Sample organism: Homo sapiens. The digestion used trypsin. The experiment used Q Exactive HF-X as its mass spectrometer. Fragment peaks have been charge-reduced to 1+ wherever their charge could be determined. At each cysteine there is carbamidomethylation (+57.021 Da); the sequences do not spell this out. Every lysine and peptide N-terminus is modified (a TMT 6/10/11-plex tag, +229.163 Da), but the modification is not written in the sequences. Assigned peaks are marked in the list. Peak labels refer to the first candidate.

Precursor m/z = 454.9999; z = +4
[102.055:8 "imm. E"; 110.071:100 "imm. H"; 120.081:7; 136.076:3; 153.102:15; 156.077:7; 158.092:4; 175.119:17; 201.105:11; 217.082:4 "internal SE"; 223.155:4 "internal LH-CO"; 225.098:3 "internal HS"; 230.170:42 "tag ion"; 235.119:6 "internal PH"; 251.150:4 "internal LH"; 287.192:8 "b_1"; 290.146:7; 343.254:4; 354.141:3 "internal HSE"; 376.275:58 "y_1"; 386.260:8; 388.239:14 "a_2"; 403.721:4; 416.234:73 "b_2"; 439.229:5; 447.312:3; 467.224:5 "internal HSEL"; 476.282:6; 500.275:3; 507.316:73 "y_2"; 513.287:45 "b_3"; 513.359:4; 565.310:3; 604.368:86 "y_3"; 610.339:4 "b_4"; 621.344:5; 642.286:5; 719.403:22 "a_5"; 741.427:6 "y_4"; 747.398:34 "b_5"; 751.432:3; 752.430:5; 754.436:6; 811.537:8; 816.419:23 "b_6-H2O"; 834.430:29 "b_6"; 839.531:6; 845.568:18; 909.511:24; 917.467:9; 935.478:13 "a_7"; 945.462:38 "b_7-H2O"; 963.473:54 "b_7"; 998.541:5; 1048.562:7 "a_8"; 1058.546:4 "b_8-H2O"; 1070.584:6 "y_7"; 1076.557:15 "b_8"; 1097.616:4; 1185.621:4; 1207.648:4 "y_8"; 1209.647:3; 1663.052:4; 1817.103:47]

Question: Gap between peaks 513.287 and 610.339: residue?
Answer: The peaks are 97.052 apart, matching proline (P) with residue mass 97.053.

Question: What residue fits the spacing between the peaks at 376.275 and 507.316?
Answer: With a residue mass of 131.040, methionine (M) matches the gap of 131.041.

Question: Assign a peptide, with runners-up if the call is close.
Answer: GEPPHSELHPMK [0.99]